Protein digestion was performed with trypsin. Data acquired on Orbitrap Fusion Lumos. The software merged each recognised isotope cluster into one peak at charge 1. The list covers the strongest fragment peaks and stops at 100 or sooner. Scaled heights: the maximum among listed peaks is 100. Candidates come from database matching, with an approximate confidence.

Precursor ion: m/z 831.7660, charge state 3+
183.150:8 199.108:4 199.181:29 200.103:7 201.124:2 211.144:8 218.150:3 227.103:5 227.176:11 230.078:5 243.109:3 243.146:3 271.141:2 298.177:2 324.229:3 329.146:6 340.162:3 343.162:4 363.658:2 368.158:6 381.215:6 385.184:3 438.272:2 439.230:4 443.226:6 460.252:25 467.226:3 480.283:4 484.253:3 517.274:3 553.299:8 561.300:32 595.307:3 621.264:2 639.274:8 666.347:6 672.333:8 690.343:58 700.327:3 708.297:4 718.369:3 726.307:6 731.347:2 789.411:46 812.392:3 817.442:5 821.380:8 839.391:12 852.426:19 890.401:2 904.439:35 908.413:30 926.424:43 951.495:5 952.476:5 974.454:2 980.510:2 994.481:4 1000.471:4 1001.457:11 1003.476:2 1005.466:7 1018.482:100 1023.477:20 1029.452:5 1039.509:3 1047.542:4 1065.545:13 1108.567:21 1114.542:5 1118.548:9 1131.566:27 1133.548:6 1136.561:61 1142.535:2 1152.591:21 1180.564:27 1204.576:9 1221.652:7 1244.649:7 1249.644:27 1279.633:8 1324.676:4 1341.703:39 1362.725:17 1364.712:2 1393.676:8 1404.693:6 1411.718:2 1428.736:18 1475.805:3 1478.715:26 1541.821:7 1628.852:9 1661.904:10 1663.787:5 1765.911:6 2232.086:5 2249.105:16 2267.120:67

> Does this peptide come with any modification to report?
No reportable modification.

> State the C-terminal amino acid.
Arginine [R].

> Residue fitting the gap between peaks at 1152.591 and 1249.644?
Gap: 97.053 | Match: proline (P) | Residue mass: 97.053

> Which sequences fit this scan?
  ILPESSTHSLSPLINDVETPTSR 99%

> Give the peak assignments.
* 183.150 = LP-CO internal
* 199.108 = TP internal
* 199.181 = a2
* 201.124 = SL internal
* 211.144 = LP internal
* 227.103 = PE internal
* 227.176 = b2
* 230.078 = ND internal
* 298.177 = LSP internal
* 324.229 = b3
* 329.146 = NDV internal
* 343.162 = IND internal
* 438.272 = PLIN internal
* 439.230 = THSL internal
* 443.226 = y4-NH3
* 460.252 = y4
* 553.299 = PLIND internal
* 561.300 = y5
* 639.274 = PESSTH internal
* 672.333 = y6-H2O
* 690.343 = y6
* 789.411 = y7
* 904.439 = y8
* 952.476 = b9
* 1000.471 = y9-H2O
* 1001.457 = y9-NH3
* 1018.482 = y9
* 1047.542 = b10-H2O
* 1114.542 = y10-NH3
* 1131.566 = y10
* 1152.591 = b11
* 1221.652 = a12
* 1244.649 = y11
* 1249.644 = b12
* 1324.676 = y12-NH3
* 1341.703 = y12
* 1362.725 = b13
* 1411.718 = y13-NH3
* 1428.736 = y13
* 1475.805 = b14
* 1541.821 = y14
* 1628.852 = y15
* 1765.911 = y16
* 2249.105 = y21-H2O
* 2267.120 = y21

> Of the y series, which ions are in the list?
y4, y5, y6, y7, y8, y9, y10, y11, y12, y13, y14, y15, y16 and y21.

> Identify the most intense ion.
The ion y9 accounts for m/z 1018.482: the last 9 residues (NDVETPTSR), charge 1+.

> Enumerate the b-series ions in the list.
b2, b3, b9, b11, b12, b13 and b14.